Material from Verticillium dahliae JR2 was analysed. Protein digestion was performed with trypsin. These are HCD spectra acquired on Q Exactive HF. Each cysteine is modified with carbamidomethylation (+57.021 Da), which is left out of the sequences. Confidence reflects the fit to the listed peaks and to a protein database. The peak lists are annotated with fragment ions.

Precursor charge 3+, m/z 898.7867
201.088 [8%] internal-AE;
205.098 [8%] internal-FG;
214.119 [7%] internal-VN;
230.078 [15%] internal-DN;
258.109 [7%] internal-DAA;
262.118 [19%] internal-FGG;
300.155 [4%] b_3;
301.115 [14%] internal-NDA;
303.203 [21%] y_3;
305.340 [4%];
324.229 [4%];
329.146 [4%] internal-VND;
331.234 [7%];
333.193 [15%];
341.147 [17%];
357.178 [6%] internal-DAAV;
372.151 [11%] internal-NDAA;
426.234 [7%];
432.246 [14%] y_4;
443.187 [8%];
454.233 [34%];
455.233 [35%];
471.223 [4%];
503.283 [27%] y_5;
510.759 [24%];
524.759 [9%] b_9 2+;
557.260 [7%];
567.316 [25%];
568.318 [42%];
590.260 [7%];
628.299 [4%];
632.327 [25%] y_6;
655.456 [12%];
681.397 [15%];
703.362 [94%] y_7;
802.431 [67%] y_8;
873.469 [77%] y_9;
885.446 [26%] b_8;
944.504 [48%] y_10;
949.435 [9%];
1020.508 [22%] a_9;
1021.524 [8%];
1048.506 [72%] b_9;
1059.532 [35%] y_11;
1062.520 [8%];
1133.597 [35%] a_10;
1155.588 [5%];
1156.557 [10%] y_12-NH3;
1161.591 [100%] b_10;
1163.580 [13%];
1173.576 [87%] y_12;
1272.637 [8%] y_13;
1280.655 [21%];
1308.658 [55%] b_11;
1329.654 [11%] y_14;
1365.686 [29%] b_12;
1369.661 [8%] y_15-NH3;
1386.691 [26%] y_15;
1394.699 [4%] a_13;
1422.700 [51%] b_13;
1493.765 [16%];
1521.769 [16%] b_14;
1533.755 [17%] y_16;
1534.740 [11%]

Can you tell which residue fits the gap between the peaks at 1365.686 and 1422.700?
gap=57.014; residue=glycine (G); residue mass=57.021

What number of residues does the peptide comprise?
Length: 26 residues.

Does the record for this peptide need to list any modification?
No, none to report.

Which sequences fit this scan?
VAESLRDNYLFGGVNDAAVAEAEGVK
Assignment confidence: 99%

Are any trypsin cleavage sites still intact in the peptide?
1 missed, following R6.